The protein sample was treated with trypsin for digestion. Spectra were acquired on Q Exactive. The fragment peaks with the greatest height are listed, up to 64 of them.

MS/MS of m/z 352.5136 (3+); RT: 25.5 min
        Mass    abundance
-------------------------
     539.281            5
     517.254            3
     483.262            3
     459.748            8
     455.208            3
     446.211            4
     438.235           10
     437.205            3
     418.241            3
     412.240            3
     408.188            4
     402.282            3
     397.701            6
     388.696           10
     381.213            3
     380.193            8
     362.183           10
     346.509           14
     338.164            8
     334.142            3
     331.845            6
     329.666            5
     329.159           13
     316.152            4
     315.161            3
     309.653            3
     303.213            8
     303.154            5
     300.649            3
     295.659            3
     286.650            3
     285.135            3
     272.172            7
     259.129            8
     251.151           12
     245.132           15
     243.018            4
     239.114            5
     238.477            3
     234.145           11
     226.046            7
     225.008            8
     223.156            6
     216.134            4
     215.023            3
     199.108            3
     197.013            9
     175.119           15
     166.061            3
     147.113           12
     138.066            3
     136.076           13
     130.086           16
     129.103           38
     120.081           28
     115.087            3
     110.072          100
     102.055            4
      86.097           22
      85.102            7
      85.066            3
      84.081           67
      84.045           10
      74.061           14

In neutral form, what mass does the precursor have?
Multiplying (m/z − 1.00728) by 3 gives a neutral mass of 1054.519 Da.

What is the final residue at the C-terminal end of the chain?
K (lysine).

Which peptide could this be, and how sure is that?
HLEHTGFSK (prob. 0.99)

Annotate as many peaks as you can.
74.061 -> y(1)++; 84.045 -> immonium E-H2O; 84.081 -> immonium K-NH3; 86.097 -> immonium L/I; 102.055 -> immonium E; 110.072 -> immonium H; 120.081 -> immonium F; 129.103 -> y(1)-H2O; 130.086 -> y(1)-NH3; 147.113 -> y(1); 216.134 -> y(2)-H2O; 223.156 -> a(2); 234.145 -> y(2); 239.114 -> HT internal; 251.151 -> b(2); 259.129 -> b(4)++; 300.649 -> b(5)-H2O++; 309.653 -> b(5)++; 329.159 -> b(6)-H2O++; 329.666 -> y(6)-H2O++; 338.164 -> b(6)++; 346.509 -> parent-H2O+++; 362.183 -> b(3)-H2O; 380.193 -> b(3); 381.213 -> y(3); 438.235 -> y(4); 446.211 -> b(8)-H2O++; 517.254 -> b(4); 539.281 -> y(5)

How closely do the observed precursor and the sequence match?
Against the calculated m/z of 352.5138, the error is -0.6 ppm.